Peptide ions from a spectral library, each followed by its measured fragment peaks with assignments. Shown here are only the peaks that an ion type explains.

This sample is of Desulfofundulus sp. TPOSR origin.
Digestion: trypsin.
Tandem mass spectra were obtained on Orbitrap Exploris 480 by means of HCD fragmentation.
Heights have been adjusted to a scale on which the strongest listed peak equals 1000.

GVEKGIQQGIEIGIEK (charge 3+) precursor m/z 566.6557
#1 101.071; 257 imm. Q
#2 129.103; 1000 a2
#3 147.113; 147 y1
#4 157.098; 248 b2
#5 276.155; 129 y2
#6 446.263; 310 y4
#7 559.347; 281 y5
#8 584.343; 221 b6
#9 670.379; 117 y6-H2O
#10 688.390; 550 y6
#11 712.401; 209 b7
#12 762.919; 122 y14-NH3++
#13 771.433; 120 y14++
#14 801.473; 137 y7
#15 858.496; 419 y8
#16 897.482; 171 b9
#17 969.537; 95 y9-NH3
#18 986.552; 92 y9
Confidence: firm, 99%

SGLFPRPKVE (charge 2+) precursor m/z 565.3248
#1 120.081; 215 imm. F
#2 143.118; 37 int GL-CO
#3 145.061; 39 b2
#4 148.061; 77 y1
#5 171.113; 29 int GL
#6 226.156; 28 int PK
#7 247.131; 73 y2
#8 254.162; 34 int PR
#9 258.146; 377 b3
#10 363.222; 100 y6++
#11 377.220; 40 a4
#12 405.214; 36 b4
#13 436.755; 175 y7++
#14 472.277; 32 y4
#15 479.310; 58 int PRPK
#16 482.795; 23 b9-H2O++
#17 491.797; 130 b9++
#18 493.298; 58 y8++
#19 521.808; 52 y9++
#20 556.314; 34 parent-H2O++
#21 578.379; 79 int PRPKV
#22 628.380; 38 y5
#23 658.370; 40 b6
#24 707.428; 33 y6-H2O
#25 708.413; 46 y6-NH3
#26 725.433; 1000 y6
#27 872.502; 348 y7
#28 883.517; 160 b8
#29 982.585; 36 b9
#30 985.590; 39 y8
Confidence: firm, 99%

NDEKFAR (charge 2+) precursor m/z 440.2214
#1 102.055; 500 imm. E
#2 175.120; 482 y1
#3 202.083; 186 a2
#4 213.051; 73 b2-NH3
#5 230.078; 353 b2
#6 245.078; 85 int DE
#7 246.157; 650 y2
#8 316.680; 392 y5-H2O++
#9 325.687; 153 y5++
#10 359.120; 115 b3
#11 383.201; 414 y6++
#12 393.226; 1000 y3
#13 431.216; 98 parent-H2O++
#14 431.708; 494 parent-NH3++
#15 521.322; 646 y4
#16 632.353; 138 y5-H2O
#17 650.365; 598 y5
#18 765.388; 276 y6
Confidence: firm, 99%